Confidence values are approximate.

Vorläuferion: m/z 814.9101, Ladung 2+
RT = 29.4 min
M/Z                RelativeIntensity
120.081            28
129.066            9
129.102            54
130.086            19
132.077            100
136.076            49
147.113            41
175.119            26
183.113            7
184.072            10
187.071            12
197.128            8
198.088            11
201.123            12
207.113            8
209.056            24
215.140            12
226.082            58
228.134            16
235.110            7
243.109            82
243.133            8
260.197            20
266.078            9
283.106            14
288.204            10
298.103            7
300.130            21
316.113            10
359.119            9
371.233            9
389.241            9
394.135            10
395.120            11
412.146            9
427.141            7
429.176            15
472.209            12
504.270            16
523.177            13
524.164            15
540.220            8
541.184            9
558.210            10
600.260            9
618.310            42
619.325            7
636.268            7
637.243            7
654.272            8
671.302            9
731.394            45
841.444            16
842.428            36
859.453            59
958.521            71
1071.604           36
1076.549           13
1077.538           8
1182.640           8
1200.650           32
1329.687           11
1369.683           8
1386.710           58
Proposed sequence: NQGEELVQLNDEIK
Confidence: confident
Mods: none | Precursor error: +0.2 ppm | Share of listed intensity explained: 67% | Measured neutral mass: 1627.806 Da
Fragment ions:
ion	m/z
y1-H2O+	129.10
y1-NH3+	130.09
y1+	147.11
int(GE)	187.07
int(EL-CO)	215.14
b2-NH3+	226.08
int(VQ)	228.13
b2+	243.11
int(EL)	243.13
y2+	260.20
b3-NH3+	283.11
int(GEE-H2O)	298.10
b3+	300.13
int(GEE)	316.11
int(NDE)	359.12
y3-H2O+	371.23
y3+	389.24
b4-NH3+	412.15
b4+	429.18
y4+	504.27
b5-NH3+	541.18
b5+	558.21
y5+	618.31
b6-NH3+	654.27
b6+	671.30
y6+	731.39
y7-H2O+	841.44
y7-NH3+	842.43
y7+	859.45
y8+	958.52
y9+	1071.60
y10-H2O+	1182.64
y10+	1200.65
y11+	1329.69
y12-NH3+	1369.68
y12+	1386.71

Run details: Protease used: trypsin. The spectra come from Q Exactive HF, and fragmentation was by HCD.